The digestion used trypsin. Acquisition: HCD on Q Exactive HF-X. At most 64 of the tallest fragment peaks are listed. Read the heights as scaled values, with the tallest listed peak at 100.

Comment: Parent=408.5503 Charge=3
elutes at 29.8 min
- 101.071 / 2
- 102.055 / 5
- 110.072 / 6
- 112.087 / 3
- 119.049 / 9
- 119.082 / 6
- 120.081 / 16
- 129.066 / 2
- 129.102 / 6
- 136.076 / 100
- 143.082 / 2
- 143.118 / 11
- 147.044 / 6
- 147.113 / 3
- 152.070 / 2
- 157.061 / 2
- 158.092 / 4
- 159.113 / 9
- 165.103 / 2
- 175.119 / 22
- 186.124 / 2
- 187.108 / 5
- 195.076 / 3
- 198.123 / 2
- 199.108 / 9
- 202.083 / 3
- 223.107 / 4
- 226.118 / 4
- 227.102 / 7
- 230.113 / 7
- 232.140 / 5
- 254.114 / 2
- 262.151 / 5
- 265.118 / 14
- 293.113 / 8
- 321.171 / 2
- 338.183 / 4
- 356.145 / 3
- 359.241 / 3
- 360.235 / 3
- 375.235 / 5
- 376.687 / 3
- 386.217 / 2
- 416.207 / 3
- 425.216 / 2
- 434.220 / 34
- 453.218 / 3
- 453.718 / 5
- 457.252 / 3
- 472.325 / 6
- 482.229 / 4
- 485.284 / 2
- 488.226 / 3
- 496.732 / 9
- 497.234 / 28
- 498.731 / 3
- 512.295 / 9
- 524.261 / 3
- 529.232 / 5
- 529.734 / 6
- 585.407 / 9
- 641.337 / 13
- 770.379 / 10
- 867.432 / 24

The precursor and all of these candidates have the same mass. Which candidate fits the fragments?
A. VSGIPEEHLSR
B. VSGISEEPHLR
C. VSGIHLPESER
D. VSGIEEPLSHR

A, namely VSGIPEEHLSR.

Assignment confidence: secure
Peak assignments: immonium E = 102.055, immonium H = 110.072, immonium R-NH3 = 112.087, y1-NH3 = 158.092, a2 = 159.113, y1 = 175.119, b2 = 187.108, b3-H2O = 226.118, y2 = 262.151, y5++ = 321.171, int. HLS = 338.183, int. PEE = 356.145, y3 = 375.235, y6-H2O++ = 376.687, b8-H2O++ = 416.207, y7++ = 434.220, y4 = 512.295, y5 = 641.337, y6 = 770.379, y7 = 867.432